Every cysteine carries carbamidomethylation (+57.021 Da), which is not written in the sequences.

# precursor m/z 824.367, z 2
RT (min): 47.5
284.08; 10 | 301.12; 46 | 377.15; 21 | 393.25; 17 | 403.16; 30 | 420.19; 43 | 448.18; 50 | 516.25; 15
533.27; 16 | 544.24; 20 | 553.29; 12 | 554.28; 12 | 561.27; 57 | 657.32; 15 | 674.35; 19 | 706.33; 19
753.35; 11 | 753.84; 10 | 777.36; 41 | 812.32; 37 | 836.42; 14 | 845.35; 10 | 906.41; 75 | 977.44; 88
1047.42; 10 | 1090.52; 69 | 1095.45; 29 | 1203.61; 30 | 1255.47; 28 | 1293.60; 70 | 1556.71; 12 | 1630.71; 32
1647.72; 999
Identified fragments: y3+ +FVK at 393.25; y4+ +C at 553.29; y6+ +PW at 836.42; y10+ at 1293.60; y12++ +PD at 753.35; b7+ at 812.32; b9+ +PW at 1095.45; b10+ +C at 1255.47
Call: (fo)-NPDGDREPWCFVK (prob. 40%)
Observed mass: 1646.719 Da

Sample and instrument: Sample details: extract: PBS wash with protease inhibitors. Digestion enzyme: trypsin. Spectra were acquired on timsTOF Pro.